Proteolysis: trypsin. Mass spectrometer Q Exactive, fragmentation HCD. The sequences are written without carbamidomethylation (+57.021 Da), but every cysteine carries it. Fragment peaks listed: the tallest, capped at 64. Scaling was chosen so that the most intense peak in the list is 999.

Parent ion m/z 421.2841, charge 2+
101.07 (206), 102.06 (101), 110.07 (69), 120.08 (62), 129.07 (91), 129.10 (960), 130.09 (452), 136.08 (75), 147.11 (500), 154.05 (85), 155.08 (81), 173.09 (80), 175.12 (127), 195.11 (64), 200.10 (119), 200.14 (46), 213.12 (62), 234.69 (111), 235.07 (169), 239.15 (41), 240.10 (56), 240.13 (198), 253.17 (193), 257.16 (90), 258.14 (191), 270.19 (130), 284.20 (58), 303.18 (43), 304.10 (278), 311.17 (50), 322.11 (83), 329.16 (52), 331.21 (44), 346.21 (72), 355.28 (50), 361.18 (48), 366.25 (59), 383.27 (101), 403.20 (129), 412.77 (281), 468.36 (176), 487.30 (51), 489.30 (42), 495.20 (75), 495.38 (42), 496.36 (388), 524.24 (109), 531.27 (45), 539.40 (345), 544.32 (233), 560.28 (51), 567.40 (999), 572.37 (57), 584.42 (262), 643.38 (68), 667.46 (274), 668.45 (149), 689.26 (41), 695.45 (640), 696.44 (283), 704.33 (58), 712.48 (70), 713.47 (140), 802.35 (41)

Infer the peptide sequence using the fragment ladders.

Precursor at m/z 421.2841 and 2+, hence neutral mass 840.554 Da.

y series read C-terminus first; origin at water plus a proton (19.018):
y1 147.11: +128.09 = K
y3 346.21: +199.10 = a gap, perhaps A + Q
y5 572.37: +226.16 = a gap consistent with L/I + L/I
Step from the final y ion to the whole peptide (MH+): 269.19 = a gap, perhaps L/I + R

b ladder, starting at 1.007 for a proton, read from the N-terminus:
b2 270.19: +269.18 = a gap, perhaps L/I + R
b3 383.27: +113.08 = L/I
b4 496.36: +113.09 = L/I
b5 567.40: +71.04 = A
b6 695.45: +128.05 = Q
Last b ion to MH+ minus water: 128.10 = K

These singly charged ions give only part of the sequence: [269.18 Da]LLAQK. I and L are not distinguished.

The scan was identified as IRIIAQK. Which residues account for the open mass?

Gap 269.18 -> IR (269.185)
Calculated mass 840.555 Da; observed 840.554 Da.

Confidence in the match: 0.98
Annotation: Q immonium 101.07; y1-H2O 129.10; y1-NH3 130.09; y1 147.11; internal-AQ 200.10; b2-NH3 253.17; y2-H2O 257.16; y2-NH3 258.14; b2 270.19; b5 2+ 284.20; y3 346.21; a3 355.28; b3-NH3 366.25; b3 383.27; p-NH3 2+ 412.77; a4 468.36; b4 496.36; a5 539.40; b5 567.40; y5 572.37; a6 667.46; b6 695.45